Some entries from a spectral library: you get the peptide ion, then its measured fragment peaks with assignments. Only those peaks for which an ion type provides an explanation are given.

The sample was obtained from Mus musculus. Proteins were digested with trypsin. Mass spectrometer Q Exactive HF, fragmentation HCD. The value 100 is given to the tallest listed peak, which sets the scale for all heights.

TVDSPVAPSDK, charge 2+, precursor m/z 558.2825
129.102 100 y1-H2O
130.086 15 y1-NH3
147.112 11 y1
173.129 96 a2
201.124 22 b2
316.151 16 b3
446.226 35 y4
517.264 10 y5
800.419 13 y8
915.443 18 y9
Estimated probability: 99%

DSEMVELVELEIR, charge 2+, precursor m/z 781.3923
175.119 74 y1
185.056 35 b2-H2O
288.203 69 y2
314.098 92 b3-H2O
332.109 91 b3
463.149 31 b4
659.377 40 y5
758.442 54 y6
871.534 43 y7
1000.570 100 y8
1099.639 38 y9
Estimated probability: 99%